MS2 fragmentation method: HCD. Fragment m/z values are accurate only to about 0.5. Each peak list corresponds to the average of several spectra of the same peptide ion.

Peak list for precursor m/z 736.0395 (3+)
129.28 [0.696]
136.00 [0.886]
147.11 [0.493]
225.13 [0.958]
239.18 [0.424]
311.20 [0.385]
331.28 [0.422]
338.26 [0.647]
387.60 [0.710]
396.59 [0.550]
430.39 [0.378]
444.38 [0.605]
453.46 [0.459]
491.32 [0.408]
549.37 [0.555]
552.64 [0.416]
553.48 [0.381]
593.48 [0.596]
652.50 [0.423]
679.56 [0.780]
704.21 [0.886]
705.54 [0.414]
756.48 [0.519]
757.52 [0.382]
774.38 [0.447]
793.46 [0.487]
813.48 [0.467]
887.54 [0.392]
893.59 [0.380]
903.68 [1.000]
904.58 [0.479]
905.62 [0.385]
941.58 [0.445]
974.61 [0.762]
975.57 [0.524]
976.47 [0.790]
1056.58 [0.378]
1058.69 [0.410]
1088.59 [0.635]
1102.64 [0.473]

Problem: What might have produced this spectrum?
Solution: THHNSQSLAQQAFYYVAIK
How sure: very strong
Other candidates: none in contention

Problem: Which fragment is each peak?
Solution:
903.68 y7
136.00 immonium Y
976.47 b9
974.61 y8
593.48 y5
975.57 y8 isotope
756.48 y6
147.11 y1
904.58 y7 isotope
1102.64 y9
453.46 b8²⁺
774.38 b7-H2O
239.18 b2
652.50 b12²⁺
331.28 y3
430.39 y4

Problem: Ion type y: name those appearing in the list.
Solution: y1, y3, y4, y5, y6, y7, y8 and y9.

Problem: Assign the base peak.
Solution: The m/z 903.68 peak is y7, meaning the last 7 residues (FYYVAIK), charge 1+.

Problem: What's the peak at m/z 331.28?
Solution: The ion y3 gives the peak at m/z 331.28; it corresponds to the last 3 residues (AIK), charge 1+.